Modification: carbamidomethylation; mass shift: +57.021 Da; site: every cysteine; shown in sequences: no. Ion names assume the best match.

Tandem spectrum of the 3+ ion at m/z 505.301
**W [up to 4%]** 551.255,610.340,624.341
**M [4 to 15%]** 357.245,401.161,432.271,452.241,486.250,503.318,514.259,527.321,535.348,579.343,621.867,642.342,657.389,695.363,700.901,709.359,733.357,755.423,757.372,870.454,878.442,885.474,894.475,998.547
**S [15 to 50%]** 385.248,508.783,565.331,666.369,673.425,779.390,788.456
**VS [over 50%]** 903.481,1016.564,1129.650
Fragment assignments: b4 at 385.248, y8^2 at 452.241, y4 at 503.318, y9^2 at 508.783, y10^2 at 565.331, y11^2 at 621.867, y12^2 at 657.389, y6 at 673.425, y13^2 at 700.901, y7 at 788.456, y8-H2O at 885.474, y8 at 903.481, y9-H2O at 998.547, y9 at 1016.564, y10 at 1129.650
Possible sequences:
1) ISALLIDDGLKLDK, 99%
Modified residues: none
Elemental formula: C68H120N16O22
Neutral mass: 1512.881 Da
Order not shown by the fragments: G9-L10, K11-K14

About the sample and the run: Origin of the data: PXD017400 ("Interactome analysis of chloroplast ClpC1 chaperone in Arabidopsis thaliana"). Sample source (organism): Arabidopsis thaliana. Strep-Tactin XT affinity purification, SDS-PAGE, 6 gel slices per lane, in-gel trypsin digestion, nanoLC C18 100 min gradient, Q Exactive data-dependent MS/MS. Sample conditions: material: rosette leaf, StrepTactin affinity eluate. The sample was digested using trypsin. Analysis was carried out on Q Exactive.